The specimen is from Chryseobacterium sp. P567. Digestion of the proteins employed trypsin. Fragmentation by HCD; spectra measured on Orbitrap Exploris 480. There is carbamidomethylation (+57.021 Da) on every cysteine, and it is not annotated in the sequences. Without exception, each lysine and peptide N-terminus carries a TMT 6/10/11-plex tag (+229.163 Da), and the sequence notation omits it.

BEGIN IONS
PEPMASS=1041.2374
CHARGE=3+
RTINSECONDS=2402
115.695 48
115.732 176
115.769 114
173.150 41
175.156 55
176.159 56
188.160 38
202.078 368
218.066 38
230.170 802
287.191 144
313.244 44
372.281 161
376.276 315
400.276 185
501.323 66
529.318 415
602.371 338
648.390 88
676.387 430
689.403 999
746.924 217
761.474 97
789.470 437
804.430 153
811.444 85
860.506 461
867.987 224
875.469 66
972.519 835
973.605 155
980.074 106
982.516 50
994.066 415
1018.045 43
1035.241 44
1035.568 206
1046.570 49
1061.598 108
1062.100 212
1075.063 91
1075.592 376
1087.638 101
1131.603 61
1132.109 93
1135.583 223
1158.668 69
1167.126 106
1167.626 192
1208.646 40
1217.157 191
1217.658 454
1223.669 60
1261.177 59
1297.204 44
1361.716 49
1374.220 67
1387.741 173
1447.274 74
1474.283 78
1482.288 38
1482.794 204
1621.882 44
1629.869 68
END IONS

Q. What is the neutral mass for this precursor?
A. 3120.690 Da, obtained as 3 × (m/z − 1.00728).

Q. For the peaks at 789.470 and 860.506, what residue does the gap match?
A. A difference of 71.036 is observed; it matches alanine (A), residue mass 71.037.

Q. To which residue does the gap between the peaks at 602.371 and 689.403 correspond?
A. With a residue mass of 87.032, serine (S) matches the gap of 87.032.

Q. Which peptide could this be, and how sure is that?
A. GIEFIAINANDIEKYPADSPEK (99%)

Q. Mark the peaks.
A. 376.276: y1; 602.371: y3; 689.403: y4; 804.430: y5; 875.469: y6; 972.519: y7; 1135.583: y8; 746.924: y9 2+; 1621.882: y10; 811.444: y10 2+; 867.987: y11 2+; 982.516: y13 2+; 1018.045: y14 2+; 1075.063: y15 2+; 1131.603: y16 2+; 1167.126: y17 2+; 1223.669: y18 2+; 1297.204: y19 2+; 1361.716: y20 2+; 287.191: b1; 400.276: b2; 529.318: b3; 676.387: b4; 789.470: b5; 860.506: b6; 1087.638: b8; 1158.668: b9; 1387.741: b11; 1629.869: b13; 994.066: b14 2+; 1075.592: b15 2+; 1217.157: b18 2+; 1208.646: b18-NH3 2+; 372.281: a2; 501.323: a3; 648.390: a4; 761.474: a5; 1035.241: p-H2O 3+; 1035.568: p-NH3 3+; 230.170: tag ion; 1132.109: y16 2+ M+1; 1167.626: y17 2+ M+1; 1217.658: b18 2+ M+1

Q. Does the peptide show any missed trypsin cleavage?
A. The number of missed sites is 1: after K14.

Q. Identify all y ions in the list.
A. y1, y3, y4, y5, y6, y7, y8, y9, y10, y11, y13, y14, y15, y16, y17, y18, y19 and y20.

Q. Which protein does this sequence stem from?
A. Thioredoxin family protein (EG352_11390, A0A1Z3W4M0, Chryseobacterium indologenes), residues 70 to 91 (other genes whose proteins hold it: 1).

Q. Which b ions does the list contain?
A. b1, b2, b3, b4, b5, b6, b8, b9, b11, b13, b14, b15 and b18.